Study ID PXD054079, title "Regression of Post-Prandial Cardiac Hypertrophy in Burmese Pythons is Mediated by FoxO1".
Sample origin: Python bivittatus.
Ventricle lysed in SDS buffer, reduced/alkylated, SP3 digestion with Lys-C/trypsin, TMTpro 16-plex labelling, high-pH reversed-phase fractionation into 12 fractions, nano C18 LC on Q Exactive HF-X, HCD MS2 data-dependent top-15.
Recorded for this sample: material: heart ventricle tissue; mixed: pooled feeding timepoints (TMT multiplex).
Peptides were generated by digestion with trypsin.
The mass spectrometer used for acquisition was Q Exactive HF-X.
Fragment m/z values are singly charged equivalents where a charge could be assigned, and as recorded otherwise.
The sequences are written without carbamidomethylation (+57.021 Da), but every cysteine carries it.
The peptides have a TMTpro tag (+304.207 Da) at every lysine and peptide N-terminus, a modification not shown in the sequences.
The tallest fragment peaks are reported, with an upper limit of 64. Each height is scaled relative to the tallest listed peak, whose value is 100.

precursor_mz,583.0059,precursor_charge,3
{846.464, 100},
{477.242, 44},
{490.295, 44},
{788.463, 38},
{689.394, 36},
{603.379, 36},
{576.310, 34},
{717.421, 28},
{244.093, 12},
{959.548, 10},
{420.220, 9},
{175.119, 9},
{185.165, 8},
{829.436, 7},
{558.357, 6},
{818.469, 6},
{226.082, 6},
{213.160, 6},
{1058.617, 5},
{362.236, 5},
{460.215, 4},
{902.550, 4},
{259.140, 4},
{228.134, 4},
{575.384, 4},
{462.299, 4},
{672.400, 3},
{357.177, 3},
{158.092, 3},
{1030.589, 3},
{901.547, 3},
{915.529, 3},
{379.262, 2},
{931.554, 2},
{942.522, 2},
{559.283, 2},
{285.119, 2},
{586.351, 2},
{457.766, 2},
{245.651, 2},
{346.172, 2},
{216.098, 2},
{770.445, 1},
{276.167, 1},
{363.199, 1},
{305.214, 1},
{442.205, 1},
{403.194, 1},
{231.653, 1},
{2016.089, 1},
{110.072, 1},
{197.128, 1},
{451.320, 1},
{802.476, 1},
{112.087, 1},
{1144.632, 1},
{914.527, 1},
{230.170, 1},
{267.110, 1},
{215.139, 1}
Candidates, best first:
1. GQINEIVLVGGSTR 99%
PTMs: only the fixed ones; Formula: C69[13C]7H132N20[15N]2O24; Monoisotopic mass: 1745.9960 Da; Error: -0.1 ppm; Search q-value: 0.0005; From protein: Heat shock-related 70 kDa protein 2 (HSPA2, A0A9F2WGJ4); Position in protein: 332-345; Protein's organism: Python bivittatus; Neutral mass: 1745.996 Da; Residues whose order the peaks leave open: none
Peak labels:
112.087 → imm R-NH3
158.092 → y1-NH3
175.119 → y1
185.165 → int IV-CO
213.160 → int IV
216.098 → int NE-CO
226.082 → int NE-H2O
228.134 → int IN
244.093 → int NE
259.140 → y2-NH3
276.167 → y2
305.214 → whole tag
346.172 → y3-NH3
357.177 → int INE
362.236 → b1
363.199 → y3
403.194 → y4-NH3
420.220 → y4
460.215 → y5-NH3
462.299 → a2
477.242 → y5
490.295 → b2
559.283 → y6-NH3
575.384 → a3
576.310 → y6
586.351 → b3-NH3
603.379 → b3
689.394 → y7
717.421 → b4
770.445 → y8-H2O
788.463 → y8
818.469 → a5
829.436 → b5-NH3
846.464 → b5
901.547 → y9
931.554 → a6
942.522 → b6-NH3
959.548 → b6
1030.589 → y10
1058.617 → b7
1144.632 → y11